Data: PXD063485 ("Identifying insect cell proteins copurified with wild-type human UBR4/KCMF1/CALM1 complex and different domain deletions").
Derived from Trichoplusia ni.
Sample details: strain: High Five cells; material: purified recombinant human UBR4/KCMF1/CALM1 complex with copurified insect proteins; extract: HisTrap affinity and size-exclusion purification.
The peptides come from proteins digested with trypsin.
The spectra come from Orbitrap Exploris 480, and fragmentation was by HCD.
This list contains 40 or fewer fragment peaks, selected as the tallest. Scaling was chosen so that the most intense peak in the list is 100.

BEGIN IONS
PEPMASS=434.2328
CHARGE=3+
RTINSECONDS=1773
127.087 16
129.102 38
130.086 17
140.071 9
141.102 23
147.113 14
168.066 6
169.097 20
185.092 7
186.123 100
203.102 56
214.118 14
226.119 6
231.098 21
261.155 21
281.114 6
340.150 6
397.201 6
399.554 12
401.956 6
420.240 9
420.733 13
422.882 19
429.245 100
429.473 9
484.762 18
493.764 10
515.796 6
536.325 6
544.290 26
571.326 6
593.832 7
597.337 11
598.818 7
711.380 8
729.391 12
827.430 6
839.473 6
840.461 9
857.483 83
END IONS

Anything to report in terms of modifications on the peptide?
No modification to report.

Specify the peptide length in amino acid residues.
Residue count: 11.

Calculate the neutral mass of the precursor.
1299.677 Da, i.e. (m/z − 1.00728) × 3.

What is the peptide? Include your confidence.
* NVTEPTRLENK (prob. 99%)

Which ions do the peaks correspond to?
y1: 147.113
y2: 261.155
y7: 857.483
y7^2: 429.245
y8^2: 493.764
y9^2: 544.290
b2: 214.118
y1-H2O: 129.102
y1-NH3: 130.086
y7-H2O: 839.473
y7-NH3: 840.461
y7-H2O^2: 420.240
y7-NH3^2: 420.733
y8-H2O^2: 484.762
a2: 186.123
int(TE-CO): 203.102
int(TE): 231.098
int(PTRLE): 597.337
int(PTRLEN): 711.380

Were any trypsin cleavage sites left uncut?
Missed cleavage count: 1; located after R7.